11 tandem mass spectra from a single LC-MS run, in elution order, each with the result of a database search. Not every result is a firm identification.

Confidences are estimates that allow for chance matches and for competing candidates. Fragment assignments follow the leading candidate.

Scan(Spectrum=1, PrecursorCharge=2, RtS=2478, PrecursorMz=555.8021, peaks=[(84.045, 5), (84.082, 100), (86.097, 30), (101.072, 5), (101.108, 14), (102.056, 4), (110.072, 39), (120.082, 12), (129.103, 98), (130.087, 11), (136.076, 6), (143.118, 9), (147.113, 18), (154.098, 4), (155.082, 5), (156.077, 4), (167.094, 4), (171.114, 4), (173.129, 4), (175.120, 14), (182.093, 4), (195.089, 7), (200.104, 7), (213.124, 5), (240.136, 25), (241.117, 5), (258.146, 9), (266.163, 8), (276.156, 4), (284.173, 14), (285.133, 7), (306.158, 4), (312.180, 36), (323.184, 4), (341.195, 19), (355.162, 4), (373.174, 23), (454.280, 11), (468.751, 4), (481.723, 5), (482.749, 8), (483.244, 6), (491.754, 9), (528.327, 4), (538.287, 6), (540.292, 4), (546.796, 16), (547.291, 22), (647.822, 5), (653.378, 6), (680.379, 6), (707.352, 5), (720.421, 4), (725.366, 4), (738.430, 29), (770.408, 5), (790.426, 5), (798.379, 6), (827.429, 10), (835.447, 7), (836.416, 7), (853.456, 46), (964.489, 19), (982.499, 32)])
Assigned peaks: 147.113 y1 +K; 284.173 y2 +H; 341.195 y3 +G; 454.280 y4 +L; 738.430 y7 +GNI; 853.456 y8 +D; 982.499 y9 +E; 491.754 y9++; 258.146 b2 +KE; 373.174 b3 +D; 770.408 b7; 827.429 b8 +G; 964.489 b9 +H; 482.749 b9++; 129.103 y1-H2O; 130.087 y1-NH3; 266.163 y2-H2O; 323.184 y3-H2O; 835.447 y8-H2O; 483.244 y9-NH3++; 240.136 b2-H2O; 241.117 b2-NH3; 355.162 b3-H2O; 101.108 a1; 546.796 precursor-H2O++; 547.291 precursor-NH3++; 143.118 internal LG-CO; 167.094 internal GH-CO; 171.114 internal LG; 195.089 internal GH; 84.045 Imm-E-H2O; 84.082 Imm-K-NH3; 86.097 Imm-L/I; 102.056 Imm-E; 110.072 Imm-H
Likeliest peptide: KEDGNILGHK [0.99]
Backbone bonds with an ion: 7 of 9
Order not shown by the fragments: G4-I6

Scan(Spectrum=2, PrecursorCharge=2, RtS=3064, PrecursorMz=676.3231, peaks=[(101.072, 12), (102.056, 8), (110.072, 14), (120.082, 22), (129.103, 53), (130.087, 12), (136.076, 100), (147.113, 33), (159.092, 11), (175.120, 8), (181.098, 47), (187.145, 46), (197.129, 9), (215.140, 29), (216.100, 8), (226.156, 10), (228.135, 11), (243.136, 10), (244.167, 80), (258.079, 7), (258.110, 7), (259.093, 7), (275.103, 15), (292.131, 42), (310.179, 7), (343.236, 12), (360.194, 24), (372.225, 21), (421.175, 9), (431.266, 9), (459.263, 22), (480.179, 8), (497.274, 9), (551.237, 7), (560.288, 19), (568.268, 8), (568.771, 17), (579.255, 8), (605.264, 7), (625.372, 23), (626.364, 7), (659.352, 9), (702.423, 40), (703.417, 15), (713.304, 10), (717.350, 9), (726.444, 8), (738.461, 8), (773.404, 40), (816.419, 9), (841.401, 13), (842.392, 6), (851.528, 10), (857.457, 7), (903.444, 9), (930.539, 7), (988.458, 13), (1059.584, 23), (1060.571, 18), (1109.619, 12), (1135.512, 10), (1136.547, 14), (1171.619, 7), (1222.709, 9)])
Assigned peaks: 147.113 y1 +K; 244.167 y2 +P; 343.236 y3 +V; 560.288 y5 +GC(cam); 659.352 y6 +V; 773.404 y7 +N; 228.135 b3 +LGG; 480.179 b5 +TC(triox); 129.103 y1-H2O; 130.087 y1-NH3; 226.156 y2-H2O; 216.100 internal GGT
Likeliest peptide: LGGTC(triox)VNVGC(cam)VPK [0.85]; or something else [0.15]
Backbone bonds with an ion: 8 of 12
Order not shown by the fragments: L1-G3, T4-C5, G9-C10

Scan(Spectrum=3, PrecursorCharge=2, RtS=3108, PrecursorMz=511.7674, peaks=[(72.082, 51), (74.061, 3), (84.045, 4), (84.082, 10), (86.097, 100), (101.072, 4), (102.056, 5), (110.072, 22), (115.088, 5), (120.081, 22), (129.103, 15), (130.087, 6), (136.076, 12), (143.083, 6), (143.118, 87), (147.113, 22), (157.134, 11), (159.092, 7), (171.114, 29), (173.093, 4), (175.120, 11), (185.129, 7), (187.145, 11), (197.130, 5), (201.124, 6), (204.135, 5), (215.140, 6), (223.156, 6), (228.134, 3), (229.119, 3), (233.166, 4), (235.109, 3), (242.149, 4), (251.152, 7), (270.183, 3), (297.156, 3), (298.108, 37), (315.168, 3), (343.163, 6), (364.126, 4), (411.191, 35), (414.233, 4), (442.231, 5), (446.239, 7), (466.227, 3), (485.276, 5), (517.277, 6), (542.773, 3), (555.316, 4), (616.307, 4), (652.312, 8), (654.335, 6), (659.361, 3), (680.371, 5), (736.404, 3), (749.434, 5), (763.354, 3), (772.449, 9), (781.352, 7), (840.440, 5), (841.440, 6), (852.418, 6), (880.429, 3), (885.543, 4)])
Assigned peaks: 147.113 y1 +K; 298.108 y2 +C(triox); 411.191 y3 +L; 680.371 y6 +GIV; 852.418 y8 +GD; 171.114 b2 +AV; 228.134 b3 +G; 343.163 b4 +D; 129.103 y1-H2O; 130.087 y1-NH3; 143.118 a2; 315.168 a4; 270.183 internal GIV; 72.082 Imm-V; 84.082 Imm-K-NH3; 86.097 Imm-L/I
Likeliest peptide: AVGDGIVLC(triox)K [0.90]
Backbone bonds with an ion: 6 of 9
Order not shown by the fragments: A1-V2, G5-V7

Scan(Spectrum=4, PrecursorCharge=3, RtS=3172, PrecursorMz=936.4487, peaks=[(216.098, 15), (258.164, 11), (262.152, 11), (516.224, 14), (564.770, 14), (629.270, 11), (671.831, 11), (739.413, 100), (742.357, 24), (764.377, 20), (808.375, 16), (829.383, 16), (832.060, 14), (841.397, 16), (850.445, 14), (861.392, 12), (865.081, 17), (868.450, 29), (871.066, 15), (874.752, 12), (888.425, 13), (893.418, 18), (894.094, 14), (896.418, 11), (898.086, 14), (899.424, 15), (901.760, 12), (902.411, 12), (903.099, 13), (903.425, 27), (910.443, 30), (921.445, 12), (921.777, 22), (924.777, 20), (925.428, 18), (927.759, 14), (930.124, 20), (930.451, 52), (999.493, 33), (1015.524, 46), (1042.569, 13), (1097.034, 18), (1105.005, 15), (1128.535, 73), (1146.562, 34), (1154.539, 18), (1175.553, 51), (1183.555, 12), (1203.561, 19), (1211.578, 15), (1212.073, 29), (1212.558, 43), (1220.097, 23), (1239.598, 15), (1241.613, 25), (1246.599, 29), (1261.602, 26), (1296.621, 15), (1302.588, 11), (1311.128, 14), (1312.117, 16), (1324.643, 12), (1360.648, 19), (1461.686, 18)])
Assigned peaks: 629.270 b5; 742.357 b6 +L; 829.383 b7 +S; 999.493 b9 +VA; 1128.535 b10 +E; 564.770 b10++; 1241.613 b11 +I; 671.831 b12++ +T; 764.377 b14++ +NA; 896.418 y15-NH3++; 910.443 b8-H2O; 1324.643 b12-H2O; 930.451 precursor-H2O+++
Likeliest peptide: AYHEQLSVAEITNAC(cam)FEPANQM(cam)VK [0.15]; or AYHEQLSVAEITNAC(cam)FE(cam)PANQMVK [0.15]; or AYHEQLSVAEITNAC(cam)FEPANQMVK(cam) [0.10]; or something else [0.60]
Positional isomers that this scan does not fully resolve.

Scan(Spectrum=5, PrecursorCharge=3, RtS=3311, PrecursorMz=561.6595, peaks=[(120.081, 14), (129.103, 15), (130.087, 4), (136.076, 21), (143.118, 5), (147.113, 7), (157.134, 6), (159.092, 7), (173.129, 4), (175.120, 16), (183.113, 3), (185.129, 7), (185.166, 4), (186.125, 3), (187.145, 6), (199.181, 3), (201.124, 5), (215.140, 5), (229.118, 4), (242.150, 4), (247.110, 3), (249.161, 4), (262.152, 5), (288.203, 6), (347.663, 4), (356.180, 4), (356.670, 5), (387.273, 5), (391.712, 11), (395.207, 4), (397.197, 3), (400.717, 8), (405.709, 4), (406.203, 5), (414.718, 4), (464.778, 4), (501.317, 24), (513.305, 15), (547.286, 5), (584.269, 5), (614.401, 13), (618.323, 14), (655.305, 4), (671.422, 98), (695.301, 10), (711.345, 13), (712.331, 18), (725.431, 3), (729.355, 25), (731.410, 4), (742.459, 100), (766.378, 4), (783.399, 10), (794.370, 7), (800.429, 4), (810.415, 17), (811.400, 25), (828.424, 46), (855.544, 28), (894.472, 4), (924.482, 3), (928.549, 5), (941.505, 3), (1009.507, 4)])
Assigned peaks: 175.120 y1 +R; 288.203 y2 +L; 387.273 y3 +V; 501.317 y4 +N; 614.401 y5 +L; 671.422 y6 +G; 742.459 y7 +A; 855.544 y8 +I; 729.355 b7; 828.424 b8 +V; 414.718 b8++; 941.505 b9 +I; 725.431 y7-NH3; 584.269 b5-NH3; 655.305 b6-NH3; 711.345 b7-H2O; 712.331 b7-NH3; 356.180 b7-H2O++; 356.670 b7-NH3++; 810.415 b8-H2O; 811.400 b8-NH3; 405.709 b8-H2O++; 406.203 b8-NH3++; 924.482 b9-NH3; 800.429 a8; 157.134 internal IA-CO; 185.129 internal IA; 242.150 internal IAG
Likeliest peptide: QATK(cam)DAGVIAGLNVLR [0.50]; or (cam)-QATKDAGVIAGLNVLR [0.20]; or QATKD(cam)AGVIAGLNVLR [0.05]; or something else [0.25]
Positional isomers that this scan does not fully resolve.

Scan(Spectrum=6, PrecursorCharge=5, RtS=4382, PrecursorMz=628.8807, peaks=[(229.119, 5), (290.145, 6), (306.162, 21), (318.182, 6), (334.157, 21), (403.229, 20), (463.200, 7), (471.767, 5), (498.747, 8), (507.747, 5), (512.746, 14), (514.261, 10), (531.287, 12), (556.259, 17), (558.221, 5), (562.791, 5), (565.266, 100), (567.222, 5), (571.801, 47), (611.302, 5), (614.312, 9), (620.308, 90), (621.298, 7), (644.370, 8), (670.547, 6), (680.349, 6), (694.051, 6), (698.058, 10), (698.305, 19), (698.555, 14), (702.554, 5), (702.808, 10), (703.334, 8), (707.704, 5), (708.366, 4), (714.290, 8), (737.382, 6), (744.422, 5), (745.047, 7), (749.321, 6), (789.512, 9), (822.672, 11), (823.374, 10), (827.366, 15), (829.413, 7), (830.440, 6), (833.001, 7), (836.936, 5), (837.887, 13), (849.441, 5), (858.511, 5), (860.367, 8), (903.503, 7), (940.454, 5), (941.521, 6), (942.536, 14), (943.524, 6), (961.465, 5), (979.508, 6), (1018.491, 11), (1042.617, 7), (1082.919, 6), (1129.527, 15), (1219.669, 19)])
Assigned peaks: 290.145 y2 +DR; 403.229 y3 +L; 531.287 y4 +Q; 644.370 y5 +L; 961.465 y8 +DSD; 1018.491 y9 +G; 837.887 y15++; 822.672 y22+++; 860.367 y23+++ +I; 334.157 b2 +FW; 463.200 b3 +E; 833.001 b22+++; 514.261 y4-NH3; 829.413 y7-NH3; 306.162 a2
Likeliest peptide: FWEVISDEHGIDPTGTYHGDSDLQLDR + a calcium ion in place of two protons (+37.947 Da) (site open) [0.40]; or something else [0.60]

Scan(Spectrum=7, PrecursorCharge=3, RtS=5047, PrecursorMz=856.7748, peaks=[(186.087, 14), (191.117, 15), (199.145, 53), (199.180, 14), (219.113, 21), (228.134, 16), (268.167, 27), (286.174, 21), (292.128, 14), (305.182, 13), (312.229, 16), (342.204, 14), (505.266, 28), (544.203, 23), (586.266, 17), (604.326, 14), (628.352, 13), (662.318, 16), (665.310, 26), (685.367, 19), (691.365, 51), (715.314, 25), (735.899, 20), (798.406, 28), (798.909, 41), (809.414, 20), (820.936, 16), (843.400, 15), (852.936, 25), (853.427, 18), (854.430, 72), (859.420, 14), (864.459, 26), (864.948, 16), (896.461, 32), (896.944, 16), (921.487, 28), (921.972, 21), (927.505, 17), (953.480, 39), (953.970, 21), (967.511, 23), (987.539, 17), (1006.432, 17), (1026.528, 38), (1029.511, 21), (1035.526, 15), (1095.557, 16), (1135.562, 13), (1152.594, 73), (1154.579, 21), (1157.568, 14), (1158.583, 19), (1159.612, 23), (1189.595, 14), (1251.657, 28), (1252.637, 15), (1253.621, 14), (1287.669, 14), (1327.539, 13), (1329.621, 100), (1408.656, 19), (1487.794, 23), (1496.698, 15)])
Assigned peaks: 305.182 y3 +ASK; 505.266 y5 +AE; 604.326 y6 +V; 691.365 y7 +S; 854.430 y8 +Y; 967.511 y9 +L; 1095.557 y10 +Q; 1152.594 y11 +G; 1251.657 y12 +V; 199.145 b2 +VV; 312.229 b3 +L; 1026.528 b9; 1189.595 b10 +Y; 1135.562 y11-NH3; 715.314 internal PC(cam)SVQE(me)
Likeliest peptide: VVLPC(cam)SVQE(me)YQVGQLYSVAEASK [0.85]; or something else [0.15]
Backbone bonds with an ion: 13 of 22
Order not shown by the fragments: P4-E9, A19-E20, A21-K23

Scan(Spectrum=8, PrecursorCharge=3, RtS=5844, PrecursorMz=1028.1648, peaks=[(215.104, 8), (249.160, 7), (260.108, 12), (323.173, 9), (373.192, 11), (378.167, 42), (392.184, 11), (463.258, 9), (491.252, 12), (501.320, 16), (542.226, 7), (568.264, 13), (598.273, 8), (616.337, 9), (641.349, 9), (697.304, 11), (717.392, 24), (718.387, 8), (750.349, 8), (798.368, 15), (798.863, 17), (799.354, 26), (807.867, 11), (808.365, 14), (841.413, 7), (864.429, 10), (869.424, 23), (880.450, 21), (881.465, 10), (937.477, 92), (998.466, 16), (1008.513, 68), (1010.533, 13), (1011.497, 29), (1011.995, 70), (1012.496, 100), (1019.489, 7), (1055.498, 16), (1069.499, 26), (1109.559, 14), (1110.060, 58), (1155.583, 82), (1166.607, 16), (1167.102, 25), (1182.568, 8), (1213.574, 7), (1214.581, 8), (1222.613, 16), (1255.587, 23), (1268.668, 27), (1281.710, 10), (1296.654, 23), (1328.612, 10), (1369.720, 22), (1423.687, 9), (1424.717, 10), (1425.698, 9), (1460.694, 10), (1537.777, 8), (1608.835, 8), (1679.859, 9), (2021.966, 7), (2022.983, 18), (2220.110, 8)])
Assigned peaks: 501.320 y4; 616.337 y5 +D; 717.392 y6 +T; 880.450 y7 +Y; 937.477 y8 +G; 1008.513 y9 +A; 1155.583 y10 +F; 1268.668 y11 +L; 1369.720 y12 +T; 215.104 b2 +AE(me); 697.304 b6; 998.466 b9 +TSL; 1069.499 b10 +A; 1255.587 b11 +W; 1537.777 y14-NH3; 1425.698 y26-H2O++; 323.173 internal PPQ
Likeliest peptide: AE(me)PPQC(cam)TSLAWSADGQTLFAGYTDNLVR [0.85]; or something else [0.15]
Backbone bonds with an ion: 14 of 27
Order not shown by the fragments: A1-E2, P3-C6, T7-L9, S12-Q16, N25-R28

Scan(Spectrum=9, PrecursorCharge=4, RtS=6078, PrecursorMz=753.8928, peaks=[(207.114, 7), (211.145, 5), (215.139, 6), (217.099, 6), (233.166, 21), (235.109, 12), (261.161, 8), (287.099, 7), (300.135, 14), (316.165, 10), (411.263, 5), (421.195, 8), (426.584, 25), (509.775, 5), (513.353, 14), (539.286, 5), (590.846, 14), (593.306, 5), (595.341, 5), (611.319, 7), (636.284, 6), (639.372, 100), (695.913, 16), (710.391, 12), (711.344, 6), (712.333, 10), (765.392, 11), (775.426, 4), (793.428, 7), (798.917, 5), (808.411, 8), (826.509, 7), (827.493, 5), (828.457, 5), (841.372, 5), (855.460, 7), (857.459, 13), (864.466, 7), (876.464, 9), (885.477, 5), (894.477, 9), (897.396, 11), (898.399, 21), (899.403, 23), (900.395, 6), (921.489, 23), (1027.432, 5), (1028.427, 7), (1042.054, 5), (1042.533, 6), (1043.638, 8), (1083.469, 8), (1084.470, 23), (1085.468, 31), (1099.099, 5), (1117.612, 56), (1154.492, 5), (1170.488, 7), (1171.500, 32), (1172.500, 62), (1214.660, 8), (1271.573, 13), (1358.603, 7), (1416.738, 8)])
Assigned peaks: 513.353 y4; 590.846 y10++; 639.372 y11++ +P; 426.584 y11+++; 695.913 y12++ +L; 1042.054 y18++; 287.099 b3 +DGN; 876.464 y15-H2O++; 539.286 internal PTDKP
Likeliest peptide: DGNASGTTLLEALDC(triox)ILPPTRPTDKPLR [0.35]; or something else [0.65]

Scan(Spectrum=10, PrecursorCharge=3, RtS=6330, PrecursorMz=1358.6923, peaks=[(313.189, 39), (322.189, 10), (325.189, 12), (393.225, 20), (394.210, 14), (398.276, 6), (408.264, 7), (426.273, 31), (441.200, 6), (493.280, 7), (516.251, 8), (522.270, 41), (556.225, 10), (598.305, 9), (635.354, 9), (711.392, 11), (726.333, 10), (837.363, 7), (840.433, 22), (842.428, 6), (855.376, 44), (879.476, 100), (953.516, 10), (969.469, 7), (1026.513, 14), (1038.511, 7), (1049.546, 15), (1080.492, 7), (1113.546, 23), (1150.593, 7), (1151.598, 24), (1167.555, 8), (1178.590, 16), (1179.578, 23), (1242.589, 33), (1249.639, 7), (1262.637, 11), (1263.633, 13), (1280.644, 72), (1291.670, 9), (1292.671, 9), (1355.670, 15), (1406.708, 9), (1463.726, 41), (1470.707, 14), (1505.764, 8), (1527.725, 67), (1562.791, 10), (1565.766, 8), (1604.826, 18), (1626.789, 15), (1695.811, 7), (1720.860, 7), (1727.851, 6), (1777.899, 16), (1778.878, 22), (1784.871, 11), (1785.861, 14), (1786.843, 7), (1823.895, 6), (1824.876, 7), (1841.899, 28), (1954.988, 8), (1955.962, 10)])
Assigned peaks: -
Likeliest peptide: no reliable match

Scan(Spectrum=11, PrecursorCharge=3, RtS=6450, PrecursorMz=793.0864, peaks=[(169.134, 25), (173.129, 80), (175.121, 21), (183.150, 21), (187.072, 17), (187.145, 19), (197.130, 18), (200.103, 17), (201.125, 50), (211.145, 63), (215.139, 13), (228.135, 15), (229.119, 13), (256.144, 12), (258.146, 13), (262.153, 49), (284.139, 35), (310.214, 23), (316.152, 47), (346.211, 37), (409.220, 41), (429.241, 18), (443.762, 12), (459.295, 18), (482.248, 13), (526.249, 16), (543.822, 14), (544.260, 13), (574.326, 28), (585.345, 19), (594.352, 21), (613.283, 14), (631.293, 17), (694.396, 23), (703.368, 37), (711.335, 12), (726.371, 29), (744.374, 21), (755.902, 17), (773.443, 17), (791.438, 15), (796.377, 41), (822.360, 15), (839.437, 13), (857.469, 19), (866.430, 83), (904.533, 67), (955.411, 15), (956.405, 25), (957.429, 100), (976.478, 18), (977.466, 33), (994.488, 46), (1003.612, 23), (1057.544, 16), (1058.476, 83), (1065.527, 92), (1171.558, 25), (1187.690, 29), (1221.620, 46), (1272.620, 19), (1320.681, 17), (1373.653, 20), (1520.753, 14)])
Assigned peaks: 346.211 y3 +AQK; 459.295 y4 +I; 574.326 y5 +D; 703.368 y6 +E; 866.430 y7 +Y; 994.488 y8 +Q; 1065.527 y9 +A; 1221.620 y10 +K(fo); 1320.681 y11 +V; 1520.753 y13 +AE; 201.125 b2 +SL; 316.152 b3 +D; 429.241 b4 +L; 544.260 b5 +D; 631.293 b6 +S; 744.374 b7 +I; 857.469 b8 +I; 1057.544 b10 +AE; 258.146 y2-NH3; 976.478 y8-H2O; 977.466 y8-NH3; 526.249 b5-H2O; 613.283 b6-H2O; 726.371 b7-H2O; 173.129 a2; 200.103 internal AQ; 228.135 internal K(fo)A; 229.119 internal LD
Likeliest peptide: SLDLDSIIAEVK(fo)AQYEDIAQK [0.90]
Backbone bonds with an ion: 16 of 20
Order not shown by the fragments: S1-L2, A9-E10, A19-K21

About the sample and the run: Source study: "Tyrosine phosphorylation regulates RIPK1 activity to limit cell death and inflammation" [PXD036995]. organism=Homo sapiens. The study asks how tyrosine phosphorylation of RIPK1 regulates TNF-induced cell death and inflammation. For the proteomics part, Flag-tagged human RIPK1 was overexpressed in HEK293T cells and immunoprecipitated to identify associated proteins, including candidate kinases, by LC-MS/MS of excised gel bands. Digestion: trypsin. Acquisition details: instrument Orbitrap Fusion, fragmentation HCD.